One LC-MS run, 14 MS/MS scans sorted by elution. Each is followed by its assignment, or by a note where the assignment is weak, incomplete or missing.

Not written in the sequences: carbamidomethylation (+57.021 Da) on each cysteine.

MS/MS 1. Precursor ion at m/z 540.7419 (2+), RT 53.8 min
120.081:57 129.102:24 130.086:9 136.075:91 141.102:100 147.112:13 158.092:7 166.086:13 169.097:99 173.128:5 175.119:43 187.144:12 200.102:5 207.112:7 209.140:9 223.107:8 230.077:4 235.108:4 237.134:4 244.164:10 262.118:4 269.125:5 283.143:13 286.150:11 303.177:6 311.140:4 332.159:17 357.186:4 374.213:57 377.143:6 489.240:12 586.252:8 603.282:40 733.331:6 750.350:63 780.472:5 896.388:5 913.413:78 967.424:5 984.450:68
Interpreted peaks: 166.086 is y1, 311.140 is y2-H2O, 120.081 is F immonium, 136.075 is Y immonium
Likeliest peptide: KNQMYSYF [very weak]

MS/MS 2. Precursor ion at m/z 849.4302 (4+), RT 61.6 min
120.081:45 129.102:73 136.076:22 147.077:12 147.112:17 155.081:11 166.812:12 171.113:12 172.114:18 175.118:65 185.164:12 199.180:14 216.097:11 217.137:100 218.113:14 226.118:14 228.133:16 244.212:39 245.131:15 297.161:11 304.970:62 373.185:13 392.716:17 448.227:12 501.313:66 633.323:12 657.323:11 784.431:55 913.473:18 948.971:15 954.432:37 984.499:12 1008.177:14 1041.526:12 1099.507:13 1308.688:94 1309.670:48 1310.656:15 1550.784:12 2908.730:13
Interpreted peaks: 175.118 is y1, 501.313 is y4, 784.431 is y7, 392.716 is y7^2+, 913.473 is y8, 1041.526 is y9, 1308.688 is y12, 948.971 is y17^2+, 984.499 is y18^2+, 245.131 is b2, 373.185 is b3, 657.323 is b11^2+, 448.227 is y8-H2O^2+, 1550.784 is b28-H2O^2+, 217.137 is a2, 155.081 is int PG, 171.113 is int GI, 216.097 is int SQ, 228.133 is int NL
Likeliest peptide: MLQALEREPMNLASQMNKPGIQEPADKPTR with an M+1 precursor [strong]
Elemental formula: C143H241N43O46S3 | Intensity explained: 52%

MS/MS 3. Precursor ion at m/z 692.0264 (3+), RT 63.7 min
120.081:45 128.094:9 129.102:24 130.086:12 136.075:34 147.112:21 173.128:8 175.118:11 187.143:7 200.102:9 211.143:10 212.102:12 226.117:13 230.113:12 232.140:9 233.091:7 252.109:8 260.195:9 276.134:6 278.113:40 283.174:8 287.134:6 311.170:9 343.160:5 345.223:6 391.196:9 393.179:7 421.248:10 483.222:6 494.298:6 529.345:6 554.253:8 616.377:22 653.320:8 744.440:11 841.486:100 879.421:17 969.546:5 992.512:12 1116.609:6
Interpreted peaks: 175.118 is y1, 232.140 is y2, 345.223 is y3, 529.345 is y5, 616.377 is y6, 744.440 is y7, 841.486 is y8, 421.248 is y8^2+, 969.546 is y9, 1116.609 is y10, 230.113 is b3, 992.512 is y20-H2O^2+, 212.102 is b3-H2O, 311.170 is b4-H2O, 483.222 is b6-H2O, 554.253 is b7-H2O, 653.320 is b8-H2O, 226.117 is int QP, 276.134 is int QF, 287.134 is int GTQ, 343.160 is int VN[Deamidated]GA, 120.081 is F immonium
Likeliest peptide: AGTVN[Deamidated]GAVGTQFQPQSALLGR with an M+1 precursor [strong]
Elemental formula: C89H145N27O30 | Intensity explained: 57%

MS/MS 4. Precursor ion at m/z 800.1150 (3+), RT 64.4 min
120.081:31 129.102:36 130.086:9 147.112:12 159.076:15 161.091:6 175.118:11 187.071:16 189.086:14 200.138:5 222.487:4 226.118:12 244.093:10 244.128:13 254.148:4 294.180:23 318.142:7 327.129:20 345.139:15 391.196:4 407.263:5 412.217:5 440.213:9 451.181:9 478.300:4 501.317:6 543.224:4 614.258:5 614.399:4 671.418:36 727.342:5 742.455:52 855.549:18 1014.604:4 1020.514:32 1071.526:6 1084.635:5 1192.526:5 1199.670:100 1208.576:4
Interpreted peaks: 175.118 is y1, 1071.526 is y10, 129.102 is b2^2+, 501.317 is b4, 614.399 is b5, 1014.604 is b9, 1199.670 is precursor^2+
Likeliest peptide: KKLMILQ[Deamidated]GTLSLPPATNETVSR [very weak] / KKLMILQGTLSLPPATNETVSR with an M+1 precursor [very weak] / KKLMILQGTLSLPPATN[Deamidated]ETVSR [very weak]
Deamidation and a 13C precursor both add about 1 Da.

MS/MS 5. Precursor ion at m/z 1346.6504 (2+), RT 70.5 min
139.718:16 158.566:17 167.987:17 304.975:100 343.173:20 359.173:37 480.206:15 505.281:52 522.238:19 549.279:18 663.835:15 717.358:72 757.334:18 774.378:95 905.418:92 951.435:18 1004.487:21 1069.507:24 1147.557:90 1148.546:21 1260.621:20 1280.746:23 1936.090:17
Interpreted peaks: 549.279 is y4, 951.435 is y8, 1147.557 is y10, 359.173 is b3, 522.238 is b4, 1148.546 is b11-H2O
Likeliest peptide: VMQYVNGATTTHQLPVAEAMLTCR with an M+1 precursor [strong]
Elemental formula: C114H187N33O36S3 | Intensity explained: 24%

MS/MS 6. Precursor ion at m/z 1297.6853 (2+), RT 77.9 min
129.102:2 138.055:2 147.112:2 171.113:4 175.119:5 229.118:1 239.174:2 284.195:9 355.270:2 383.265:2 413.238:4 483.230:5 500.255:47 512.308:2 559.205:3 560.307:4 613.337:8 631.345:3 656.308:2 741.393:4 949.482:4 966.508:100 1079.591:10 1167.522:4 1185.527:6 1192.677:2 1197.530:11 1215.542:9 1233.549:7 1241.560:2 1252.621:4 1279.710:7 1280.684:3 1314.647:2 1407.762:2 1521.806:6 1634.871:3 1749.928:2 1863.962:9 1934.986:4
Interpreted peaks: 175.119 is y1, 500.255 is y4, 613.337 is y5, 741.393 is y6, 966.508 is y8, 1079.591 is y9, 1192.677 is y10, 1279.710 is y11, 1407.762 is y12, 1521.806 is y13, 1634.871 is y14, 1749.928 is y15, 1863.962 is y16, 1934.986 is y17, 171.113 is b2, 284.195 is b3, 383.265 is b4, 512.308 is b5, 1314.647 is b12, 483.230 is y4-NH3, 949.482 is y8-NH3, 631.345 is y11-H2O^2+, 355.270 is a4, 229.118 is int VE, 413.238 is int ALVE
Likeliest peptide: VALVEFANN[Deamidated]LNQSLIPQQIPNNR with an M+1 precursor [moderate] / VALVEFAN[Deamidated]NLNQSLIPQQIPNNR with an M+1 precursor [very weak]

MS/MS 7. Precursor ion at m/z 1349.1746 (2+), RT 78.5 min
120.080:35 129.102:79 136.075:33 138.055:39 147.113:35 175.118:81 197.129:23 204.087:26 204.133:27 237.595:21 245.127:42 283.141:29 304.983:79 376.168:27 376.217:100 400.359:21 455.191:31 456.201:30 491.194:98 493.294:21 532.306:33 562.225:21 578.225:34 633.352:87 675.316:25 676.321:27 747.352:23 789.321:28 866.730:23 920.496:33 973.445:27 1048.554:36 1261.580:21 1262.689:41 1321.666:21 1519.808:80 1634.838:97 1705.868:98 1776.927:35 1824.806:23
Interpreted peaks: 147.113 is y1, 204.133 is y2, 376.217 is y4, 532.306 is y6, 633.352 is y7, 920.496 is y10, 1048.554 is y11, 1262.689 is y13, 1519.808 is y16, 1634.838 is y17, 1705.868 is y18, 1776.927 is y19, 129.102 is y1-H2O, 789.321 is b8-H2O, 973.445 is b10-H2O, 245.127 is int PF, 376.168 is int PFM, 491.194 is int PFMD, 675.316 is int PFMDAL, 120.080 is F immonium, 676.321 is int PFMDAL iso1
Likeliest peptide: GTSPFMDALAAN[Deamidated]GTVTIQTSVTGVTAGK with an M+1 precursor [strong]
Elemental formula: C115H190N30O42S | Intensity explained: 65%

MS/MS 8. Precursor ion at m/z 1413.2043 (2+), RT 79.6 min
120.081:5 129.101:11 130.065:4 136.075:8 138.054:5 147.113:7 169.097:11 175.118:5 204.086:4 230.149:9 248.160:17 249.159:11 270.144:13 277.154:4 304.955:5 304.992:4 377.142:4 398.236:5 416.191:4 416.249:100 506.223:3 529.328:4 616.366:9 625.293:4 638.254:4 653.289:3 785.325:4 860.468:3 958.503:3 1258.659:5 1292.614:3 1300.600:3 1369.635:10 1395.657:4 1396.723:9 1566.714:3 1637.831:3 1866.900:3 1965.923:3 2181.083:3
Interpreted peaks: 147.113 is y1, 248.160 is y2, 416.249 is y4, 529.328 is y5, 616.366 is y6, 1258.659 is y13, 277.154 is b2, 506.223 is b4, 653.289 is b5, 1300.600 is b10, 129.101 is y1-H2O, 230.149 is y2-H2O, 398.236 is y4-H2O, 249.159 is a2, 625.293 is a5, 169.097 is int PA, 270.144 is int PAT, 377.142 is int NDF, 120.081 is F immonium, 136.075 is Y immonium
Likeliest peptide: YLNDFYELELQHGSGVVGWSIPATK with an M+2 precursor [weak] / YLNDFYELELQ[Deamidated]HGSGVVGWSIPATK with an M+1 precursor [very weak]
Deamidation and a 13C precursor both add about 1 Da.

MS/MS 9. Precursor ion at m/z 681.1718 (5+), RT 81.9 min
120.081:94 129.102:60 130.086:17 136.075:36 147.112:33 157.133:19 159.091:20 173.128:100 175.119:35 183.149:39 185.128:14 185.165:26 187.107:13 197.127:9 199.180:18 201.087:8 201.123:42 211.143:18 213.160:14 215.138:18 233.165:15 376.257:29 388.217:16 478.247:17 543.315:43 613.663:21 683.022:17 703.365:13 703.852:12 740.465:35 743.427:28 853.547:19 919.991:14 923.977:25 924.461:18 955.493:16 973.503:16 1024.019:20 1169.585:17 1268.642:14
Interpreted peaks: 175.119 is y1, 955.493 is y8, 478.247 is y8^2+, 1169.585 is y10, 1268.642 is y11, 703.365 is y12^2+, 923.977 is y16^2+, 973.503 is y17^2+, 1024.019 is y18^2+, 683.022 is y18^3+, 740.465 is b7, 853.547 is b8
Likeliest peptide: KIVLATNIAETSITVNDIVHVVDSGLHKEER with an M+1 precursor [strong]
Elemental formula: C148H250N42O49 | Intensity explained: 23%

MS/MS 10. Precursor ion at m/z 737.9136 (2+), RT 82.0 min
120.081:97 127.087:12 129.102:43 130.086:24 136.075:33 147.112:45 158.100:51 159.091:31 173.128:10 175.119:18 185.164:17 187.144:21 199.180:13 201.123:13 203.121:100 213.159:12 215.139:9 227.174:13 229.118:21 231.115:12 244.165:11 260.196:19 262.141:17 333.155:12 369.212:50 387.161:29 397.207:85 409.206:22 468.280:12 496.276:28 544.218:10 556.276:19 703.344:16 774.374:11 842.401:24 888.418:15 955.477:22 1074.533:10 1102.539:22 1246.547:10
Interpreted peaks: 147.112 is y1, 260.196 is y2, 387.161 is b3, 842.401 is b7, 955.477 is b8, 1102.539 is b9, 129.102 is y1-H2O, 130.086 is y1-NH3, 120.081 is F immonium
Likeliest peptide: RDN[Deamidated]NDLLLFILK [strong]
Elemental formula: C67H111N17O20 | Error: -4.4 ppm | Intensity explained: 31%

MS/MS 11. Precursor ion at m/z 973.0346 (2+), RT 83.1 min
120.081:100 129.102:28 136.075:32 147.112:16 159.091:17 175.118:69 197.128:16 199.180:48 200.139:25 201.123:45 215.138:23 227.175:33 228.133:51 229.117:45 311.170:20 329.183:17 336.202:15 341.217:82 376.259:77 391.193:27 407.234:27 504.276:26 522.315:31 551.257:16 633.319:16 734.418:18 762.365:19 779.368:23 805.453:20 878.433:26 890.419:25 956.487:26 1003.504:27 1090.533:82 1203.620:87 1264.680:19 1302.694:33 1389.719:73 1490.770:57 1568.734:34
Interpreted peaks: 175.118 is y1, 391.193 is y3, 504.276 is y4, 633.319 is y5, 762.365 is y6, 890.419 is y7, 1003.504 is y8, 1090.533 is y9, 1203.620 is y10, 1302.694 is y11, 1389.719 is y12, 1490.770 is y13, 227.175 is b2, 341.217 is b3, 199.180 is a2, 197.128 is int LT-H2O, 200.139 is int IN-CO, 201.123 is int LS, 215.138 is int LT, 228.133 is int IN, 311.170 is int NLT-H2O, 329.183 is int NLT
Likeliest peptide: IINLTSVLSLQEEISER with an M+1 precursor [very strong]
Elemental formula: C84H146N22O30 | Intensity explained: 61%

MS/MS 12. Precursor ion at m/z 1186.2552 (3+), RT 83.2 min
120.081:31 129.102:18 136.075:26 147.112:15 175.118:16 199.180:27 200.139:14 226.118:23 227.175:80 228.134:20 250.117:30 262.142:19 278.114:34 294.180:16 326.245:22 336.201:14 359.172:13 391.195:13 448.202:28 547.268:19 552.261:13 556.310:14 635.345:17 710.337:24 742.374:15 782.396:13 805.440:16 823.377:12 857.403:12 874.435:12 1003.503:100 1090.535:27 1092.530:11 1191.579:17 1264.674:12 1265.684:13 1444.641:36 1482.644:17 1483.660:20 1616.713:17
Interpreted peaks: 147.112 is y1, 262.142 is y2, 448.202 is y4, 547.268 is y5, 710.337 is y6, 1003.503 is y9, 1090.535 is y10, 1191.579 is y11, 1482.644 is y13, 227.175 is b2, 326.245 is b3, 129.102 is y1-H2O, 199.180 is a2, 200.139 is int IN-CO, 226.118 is int PQ, 228.134 is int IN, 294.180 is int PPV, 359.172 is int NIM, 552.261 is int PPIED, 556.310 is int PPVYV, 136.075 is Y immonium, 1483.660 is y13 iso1
Likeliest peptide: ILVPSPPIEDSPQINIMNICMTSPPVYVADDK with an M+3 precursor [moderate]

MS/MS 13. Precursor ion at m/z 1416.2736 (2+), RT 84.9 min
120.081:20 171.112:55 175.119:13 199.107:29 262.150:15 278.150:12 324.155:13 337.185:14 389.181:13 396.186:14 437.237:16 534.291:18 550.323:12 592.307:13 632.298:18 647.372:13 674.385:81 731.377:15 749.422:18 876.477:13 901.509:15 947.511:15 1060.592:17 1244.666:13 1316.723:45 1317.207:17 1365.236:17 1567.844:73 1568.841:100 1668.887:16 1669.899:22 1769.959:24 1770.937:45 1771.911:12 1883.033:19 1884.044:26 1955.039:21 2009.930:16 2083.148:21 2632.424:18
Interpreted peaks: 175.119 is y1, 632.298 is y5, 731.377 is y6, 1567.844 is y15, 1668.887 is y16, 1769.959 is y17, 1883.033 is y18, 199.107 is b2, 876.477 is b8, 947.511 is b9, 1060.592 is b10, 278.150 is b3-H2O, 1244.666 is b12-H2O, 1568.841 is b16-H2O, 171.112 is a2, 324.155 is int PPE, 437.237 is int PPEL, 534.291 is int PPPEL, 550.323 is int PPELL, 647.372 is int PPPELL, 1669.899 is y16 iso1, 1884.044 is y18 iso1
Likeliest peptide: TPPPELLQALTTPGGLGQLTLVQEEAR with an M+2 precursor [strong]
Elemental formula: C125H209N33O41 | Intensity explained: 57%

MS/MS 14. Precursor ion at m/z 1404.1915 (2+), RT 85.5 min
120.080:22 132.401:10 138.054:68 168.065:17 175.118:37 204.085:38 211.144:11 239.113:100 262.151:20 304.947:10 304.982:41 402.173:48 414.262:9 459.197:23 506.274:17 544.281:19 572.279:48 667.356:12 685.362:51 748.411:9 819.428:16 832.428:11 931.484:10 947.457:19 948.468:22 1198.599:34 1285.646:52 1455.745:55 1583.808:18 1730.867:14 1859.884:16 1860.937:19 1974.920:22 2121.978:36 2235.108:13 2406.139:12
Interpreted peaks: 175.118 is y1, 262.151 is y2, 506.274 is y4, 748.411 is y6, 819.428 is y7, 948.468 is y8, 1198.599 is y10, 1285.646 is y11, 1455.745 is y13, 1583.808 is y14, 1730.867 is y15, 1859.884 is y16, 1974.920 is y17, 2121.978 is y18, 2235.108 is y19, 239.113 is b2, 402.173 is b3, 459.197 is b4, 572.279 is b5, 685.362 is b6, 832.428 is b7, 947.457 is b8, 667.356 is b6-H2O, 544.281 is a5, 120.080 is F immonium
Likeliest peptide: THYGLLFDEFQGLSHLEALEMLSR with an M+1 precursor [very strong]
Elemental formula: C127H192N32O38S | Intensity explained: 75%

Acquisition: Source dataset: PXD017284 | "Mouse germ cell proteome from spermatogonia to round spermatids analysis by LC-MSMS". Organism: Mus musculus. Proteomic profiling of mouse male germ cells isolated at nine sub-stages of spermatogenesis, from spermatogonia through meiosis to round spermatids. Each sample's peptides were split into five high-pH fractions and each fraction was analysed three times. The sample: material: male germ cells; fraction: fraction 4. The peptides come from proteins digested with trypsin. Data were collected with HCD fragmentation on Q Exactive HF.